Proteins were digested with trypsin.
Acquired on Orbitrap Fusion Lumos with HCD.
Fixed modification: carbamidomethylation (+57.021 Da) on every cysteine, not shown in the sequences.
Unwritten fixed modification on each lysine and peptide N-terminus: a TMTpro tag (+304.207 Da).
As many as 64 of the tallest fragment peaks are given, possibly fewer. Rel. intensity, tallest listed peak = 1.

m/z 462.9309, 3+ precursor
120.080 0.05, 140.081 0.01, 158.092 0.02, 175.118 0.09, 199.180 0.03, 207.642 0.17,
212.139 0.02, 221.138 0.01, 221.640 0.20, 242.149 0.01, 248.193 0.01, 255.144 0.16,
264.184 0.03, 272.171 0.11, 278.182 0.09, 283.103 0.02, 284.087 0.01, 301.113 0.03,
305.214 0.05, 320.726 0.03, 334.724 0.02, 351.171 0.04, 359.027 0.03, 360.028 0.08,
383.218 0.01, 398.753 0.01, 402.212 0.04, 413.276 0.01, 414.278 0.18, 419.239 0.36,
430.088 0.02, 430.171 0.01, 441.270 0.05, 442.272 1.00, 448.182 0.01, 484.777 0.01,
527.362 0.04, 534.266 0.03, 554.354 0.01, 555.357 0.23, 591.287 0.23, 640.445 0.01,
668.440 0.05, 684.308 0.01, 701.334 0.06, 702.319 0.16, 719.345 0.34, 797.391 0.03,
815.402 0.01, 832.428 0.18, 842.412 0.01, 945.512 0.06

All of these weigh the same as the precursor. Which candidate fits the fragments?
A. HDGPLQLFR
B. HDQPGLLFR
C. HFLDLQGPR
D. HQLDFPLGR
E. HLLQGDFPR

Answer: E

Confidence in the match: secure, 99%
Assigned peaks: 120.080 is immonium F, 158.092 is y1-NH3, 175.118 is y1, 221.640 is b1^2, 242.149 is int(LQ), 255.144 is y2-NH3, 272.171 is y2, 278.182 is b2^2, 301.113 is int(QGD), 305.214 is tag ion, 334.724 is b3^2, 351.171 is y6-H2O^2, 398.753 is b4^2, 402.212 is y3-NH3, 414.278 is a1, 419.239 is y3, 442.272 is b1, 448.182 is int(QGDF), 484.777 is b6^2, 527.362 is a2, 534.266 is y4, 555.357 is b2, 591.287 is y5, 640.445 is a3, 668.440 is b3, 701.334 is y6-H2O, 702.319 is y6-NH3, 719.345 is y6, 815.402 is y7-NH3, 832.428 is y7, 945.512 is y8